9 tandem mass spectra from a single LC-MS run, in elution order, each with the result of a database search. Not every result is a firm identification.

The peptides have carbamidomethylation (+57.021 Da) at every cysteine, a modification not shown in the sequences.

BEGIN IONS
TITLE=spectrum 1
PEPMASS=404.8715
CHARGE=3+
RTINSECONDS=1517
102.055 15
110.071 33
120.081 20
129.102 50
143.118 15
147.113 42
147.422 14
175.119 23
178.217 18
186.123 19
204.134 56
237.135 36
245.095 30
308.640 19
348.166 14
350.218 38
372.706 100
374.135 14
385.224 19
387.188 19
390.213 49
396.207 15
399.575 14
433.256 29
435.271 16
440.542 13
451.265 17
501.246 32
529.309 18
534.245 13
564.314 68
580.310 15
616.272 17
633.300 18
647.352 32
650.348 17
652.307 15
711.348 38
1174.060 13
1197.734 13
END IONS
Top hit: VHLTEDQWGK (99%)
Fragment annotation: y2 at 204.134, y1-H2O at 129.102, y3 at 390.213, y1 at 147.113, b3 at 350.218, b2 at 237.135, Imm-H at 110.071, y4-NH3 at 501.246, b4-H2O at 433.256, y5-NH3++ at 308.640, y2-H2O at 186.123, y5 at 633.300, b4 at 451.265, y5-NH3 at 616.272, b5 at 580.310, Imm-E at 102.055, b6++ at 348.166

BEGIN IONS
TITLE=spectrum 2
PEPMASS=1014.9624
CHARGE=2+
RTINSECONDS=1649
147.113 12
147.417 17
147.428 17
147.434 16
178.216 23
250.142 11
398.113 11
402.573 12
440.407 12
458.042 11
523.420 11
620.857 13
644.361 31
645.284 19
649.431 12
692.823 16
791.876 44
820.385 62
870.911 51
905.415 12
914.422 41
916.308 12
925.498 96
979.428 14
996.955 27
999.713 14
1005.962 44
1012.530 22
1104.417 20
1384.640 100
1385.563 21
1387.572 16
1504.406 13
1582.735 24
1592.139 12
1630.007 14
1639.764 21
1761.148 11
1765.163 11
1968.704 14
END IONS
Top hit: NSSTGPTPDCSPPSPDTALK (90%)
Fragment annotation: y13 at 1384.640, y9 at 925.498, y16++ at 820.385, y17++ at 870.911, precursor-H2O++ at 1005.962, y15++ at 791.876, y18++ at 914.422, y6 at 644.361, y15 at 1582.735, y10 at 1012.530, b14 at 1385.563, y16 at 1639.764, b11 at 1104.417, b7 at 645.284, y13++ at 692.823, y1 at 147.113, y18-H2O++ at 905.415

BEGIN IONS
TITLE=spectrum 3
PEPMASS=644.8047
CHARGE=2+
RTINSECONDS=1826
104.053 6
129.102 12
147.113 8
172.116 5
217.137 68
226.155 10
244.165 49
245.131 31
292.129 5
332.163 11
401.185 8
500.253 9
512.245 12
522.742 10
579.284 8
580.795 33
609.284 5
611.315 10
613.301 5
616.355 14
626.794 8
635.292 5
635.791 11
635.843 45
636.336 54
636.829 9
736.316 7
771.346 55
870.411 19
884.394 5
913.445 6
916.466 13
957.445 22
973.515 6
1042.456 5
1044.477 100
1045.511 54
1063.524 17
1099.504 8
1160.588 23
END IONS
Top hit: MISSVCVSSYR (99%)
Fragment annotation: y9 at 1044.477, a2 at 217.137, y6 at 771.346, b2 at 245.131, y8 at 957.445, y7 at 870.411, y4 at 512.245, b3 at 332.163, y9++ at 522.742, y5 at 611.315, b5-H2O at 500.253, y10++ at 579.284, b4-H2O at 401.185, Imm-M at 104.053

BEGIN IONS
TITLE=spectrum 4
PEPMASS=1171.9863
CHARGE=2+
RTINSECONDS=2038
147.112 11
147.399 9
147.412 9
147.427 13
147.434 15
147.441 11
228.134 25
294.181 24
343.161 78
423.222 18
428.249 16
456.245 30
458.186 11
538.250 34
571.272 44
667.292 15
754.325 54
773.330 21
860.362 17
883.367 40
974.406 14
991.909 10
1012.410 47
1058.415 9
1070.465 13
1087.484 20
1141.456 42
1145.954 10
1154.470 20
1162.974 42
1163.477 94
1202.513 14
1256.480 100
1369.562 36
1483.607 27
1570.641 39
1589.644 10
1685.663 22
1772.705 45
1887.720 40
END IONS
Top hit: LNDLDSDSNLDEEESEDEFK (99%)
Fragment annotation: y10 at 1256.480, precursor-NH3++ at 1163.477, b3 at 343.161, y6 at 754.325, y8 at 1012.410, y15 at 1772.705, b5 at 571.272, precursor-H2O++ at 1162.974, y9 at 1141.456, y16 at 1887.720, y7 at 883.367, y13 at 1570.641, y11 at 1369.562, y4 at 538.250, b4 at 456.245, y12 at 1483.607, b2 at 228.134, y2 at 294.181, y14 at 1685.663, b7 at 773.330, b10 at 1087.484, y3 at 423.222, b8 at 860.362, a4 at 428.249, y5 at 667.292, b9 at 974.406, b11 at 1202.513, b10-NH3 at 1070.465, NDLD internal at 458.186, y1 at 147.112, y17-H2O++ at 991.909, b14 at 1589.644, y18++ at 1058.415

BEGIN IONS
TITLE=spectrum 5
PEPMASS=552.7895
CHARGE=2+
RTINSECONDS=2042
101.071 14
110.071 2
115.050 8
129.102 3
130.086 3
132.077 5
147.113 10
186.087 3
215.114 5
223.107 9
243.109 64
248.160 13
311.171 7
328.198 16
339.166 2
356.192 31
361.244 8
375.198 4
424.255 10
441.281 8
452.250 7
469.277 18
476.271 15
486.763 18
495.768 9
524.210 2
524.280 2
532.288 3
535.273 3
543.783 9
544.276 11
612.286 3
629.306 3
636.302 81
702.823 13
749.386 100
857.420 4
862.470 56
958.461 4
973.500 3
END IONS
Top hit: GGQILCDLTK (99%)
Fragment annotation: y6 at 749.386, y5 at 636.302, b3 at 243.109, y7 at 862.470, b4 at 356.192, y8-H2O++ at 486.763, b5 at 469.277, a4 at 328.198, y4 at 476.271, Imm-Q at 101.071, y2 at 248.160, precursor-NH3++ at 544.276, y1 at 147.113, y8++ at 495.768, precursor-H2O++ at 543.783, b2 at 115.050, a5 at 441.281, y3 at 361.244, b5-NH3 at 452.250, a3 at 215.114, b8 at 857.420, y6++ at 375.198, b9 at 958.461, b6 at 629.306, y8-NH3 at 973.500, y1-NH3 at 130.086, y1-H2O at 129.102, b6-NH3 at 612.286, GQ internal at 186.087, y9++ at 524.280, b4-NH3 at 339.166

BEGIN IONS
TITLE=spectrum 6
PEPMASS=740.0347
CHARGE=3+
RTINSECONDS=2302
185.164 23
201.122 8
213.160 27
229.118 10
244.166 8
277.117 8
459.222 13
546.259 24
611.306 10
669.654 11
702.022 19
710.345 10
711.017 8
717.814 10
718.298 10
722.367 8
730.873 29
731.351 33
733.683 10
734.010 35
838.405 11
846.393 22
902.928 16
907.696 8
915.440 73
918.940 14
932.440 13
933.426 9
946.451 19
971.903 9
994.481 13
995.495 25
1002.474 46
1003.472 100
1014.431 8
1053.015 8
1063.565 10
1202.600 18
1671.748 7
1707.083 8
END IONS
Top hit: LVNSIEEDVTVEYGADIHSK (90%)
Fragment annotation: y18++ at 1003.472, b2 at 213.160, a2 at 185.164, y15++ at 846.393, y17++ at 946.451, y16++ at 902.928, y7-NH3 at 710.345, y19++ at 1053.015

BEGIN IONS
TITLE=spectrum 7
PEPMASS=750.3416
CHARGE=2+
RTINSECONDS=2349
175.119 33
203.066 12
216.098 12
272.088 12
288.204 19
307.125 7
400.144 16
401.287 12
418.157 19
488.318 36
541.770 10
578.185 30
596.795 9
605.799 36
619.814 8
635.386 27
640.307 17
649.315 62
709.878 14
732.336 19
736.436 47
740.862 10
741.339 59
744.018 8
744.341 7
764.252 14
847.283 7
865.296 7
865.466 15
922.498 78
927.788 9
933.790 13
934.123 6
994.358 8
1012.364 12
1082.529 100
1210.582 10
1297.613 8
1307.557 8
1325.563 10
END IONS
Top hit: DSSQCGETFSLIR (99%)
Fragment annotation: y9 at 1082.529, y8 at 922.498, y11++ at 649.315, precursor-H2O++ at 741.339, y6 at 736.436, y10++ at 605.799, y4 at 488.318, y1 at 175.119, b5 at 578.185, y5 at 635.386, b4 at 418.157, y2 at 288.204, y11-H2O++ at 640.307, b4-H2O at 400.144, y7 at 865.466, b7 at 764.252, y3 at 401.287, b2 at 203.066, b3-H2O at 272.088, b9 at 1012.364, SQ internal at 216.098, b12 at 1325.563, y9++ at 541.770, y10 at 1210.582, y10-H2O++ at 596.795, b9-H2O at 994.358, b12-H2O at 1307.557, y11 at 1297.613, b8-H2O at 847.283, b8 at 865.296

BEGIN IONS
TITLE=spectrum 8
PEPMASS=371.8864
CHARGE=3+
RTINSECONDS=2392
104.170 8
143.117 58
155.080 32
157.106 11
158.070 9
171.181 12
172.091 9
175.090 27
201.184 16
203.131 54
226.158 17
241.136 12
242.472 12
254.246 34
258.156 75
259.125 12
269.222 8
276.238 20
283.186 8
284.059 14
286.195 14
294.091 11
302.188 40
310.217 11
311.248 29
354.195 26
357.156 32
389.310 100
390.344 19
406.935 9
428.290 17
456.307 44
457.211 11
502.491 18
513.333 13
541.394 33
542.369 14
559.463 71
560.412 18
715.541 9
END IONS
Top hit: MAVPGVGLLTR (60%)
Fragment annotation: y2-H2O at 258.156, a2 at 175.090

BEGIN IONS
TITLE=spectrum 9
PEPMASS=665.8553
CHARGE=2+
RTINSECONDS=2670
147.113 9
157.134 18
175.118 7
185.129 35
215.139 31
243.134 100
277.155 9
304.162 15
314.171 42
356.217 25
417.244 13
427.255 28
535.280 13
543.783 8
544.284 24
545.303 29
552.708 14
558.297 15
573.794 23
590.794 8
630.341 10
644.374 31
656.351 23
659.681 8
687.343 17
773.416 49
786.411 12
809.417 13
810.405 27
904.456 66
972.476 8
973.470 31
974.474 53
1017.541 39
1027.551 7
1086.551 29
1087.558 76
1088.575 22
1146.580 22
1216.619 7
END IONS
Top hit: ALELMEVQLER (99%)
Fragment annotation: LE internal at 243.134, y7 at 904.456, y6 at 773.416, b3 at 314.171, y8 at 1017.541, b2 at 185.129, y5 at 644.374, LE-CO internal at 215.139, y4 at 545.303, b4 at 427.255, LEL internal at 356.217, y9++ at 573.794, y9 at 1146.580, a2 at 157.134, b6 at 687.343, b5 at 558.297, y2 at 304.162, y3 at 417.244, b7 at 786.411, y10++ at 630.341, b9 at 1027.551, y1 at 175.118

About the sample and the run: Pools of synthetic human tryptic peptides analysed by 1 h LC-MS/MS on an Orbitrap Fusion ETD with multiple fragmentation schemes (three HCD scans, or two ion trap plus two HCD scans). The sample: run type: standard. MS2 fragmentation method: HCD. No biological sample was used; the peptides were synthesised.